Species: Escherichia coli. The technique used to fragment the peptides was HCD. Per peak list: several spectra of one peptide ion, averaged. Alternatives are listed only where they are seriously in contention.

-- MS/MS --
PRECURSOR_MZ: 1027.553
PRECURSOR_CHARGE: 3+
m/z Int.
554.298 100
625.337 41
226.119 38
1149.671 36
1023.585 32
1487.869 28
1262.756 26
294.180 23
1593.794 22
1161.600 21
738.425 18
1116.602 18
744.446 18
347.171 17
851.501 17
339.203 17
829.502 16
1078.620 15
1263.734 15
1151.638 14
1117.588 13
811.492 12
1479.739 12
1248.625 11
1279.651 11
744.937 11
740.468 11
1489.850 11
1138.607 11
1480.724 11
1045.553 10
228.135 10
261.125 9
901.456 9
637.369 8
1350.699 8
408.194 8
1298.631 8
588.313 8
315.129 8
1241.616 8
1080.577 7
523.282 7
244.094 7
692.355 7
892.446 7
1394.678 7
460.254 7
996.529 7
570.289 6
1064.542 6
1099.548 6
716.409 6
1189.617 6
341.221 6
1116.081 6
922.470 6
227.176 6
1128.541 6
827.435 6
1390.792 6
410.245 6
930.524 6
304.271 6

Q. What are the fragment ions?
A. 226.119 PQ internal | 227.176 LL internal | 228.135 NL internal | 244.094 EN internal | 261.125 PY internal | 294.180 y2 | 315.129 AEN internal | 339.203 PQI internal | 341.221 NLL internal | 347.171 b3 | 408.194 PYF internal | 410.245 PQIA internal | 460.254 b4 | 523.282 b9^2 | 554.298 y4 | 570.289 b5-H2O | 588.313 b5 | 625.337 y5 | 637.369 PQIANL internal | 716.409 b6 | 738.425 y6 | 744.446 y13^2 | 744.937 y13^2 M+1 | 811.492 b7-H2O | 829.502 b7 | 851.501 y7 | 901.456 b16-NH3^2 | 930.524 b8 | 1045.553 b9 | 1078.620 y9 | 1099.548 b10-NH3 | 1116.602 b10 | 1117.588 y20-H2O^2 | 1149.671 y10 | 1262.756 y11 | 1279.651 b11 | 1350.699 b12 | 1390.792 y12 | 1479.739 b13 | 1480.724 b13 M+1 | 1487.869 y13 | 1593.794 b14

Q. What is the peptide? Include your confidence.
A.
* AQFLQKITDAYAENPQIANLLLAPYFK (secure, 99%)

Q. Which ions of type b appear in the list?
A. b3, b4, b5, b6, b7, b8, b9, b10, b11, b12, b13 and b14.

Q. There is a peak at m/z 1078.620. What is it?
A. The ion observed at m/z 1078.620 is y9. It represents the last 9 residues (NLLLAPYFK), charge 1+.

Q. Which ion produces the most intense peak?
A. m/z 554.298 is y4: the last 4 residues (PYFK), charge 1+.

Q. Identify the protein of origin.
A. 6-phosphogluconate dehydrogenase, decarboxylating (gnd, P00350), residues 368 to 394.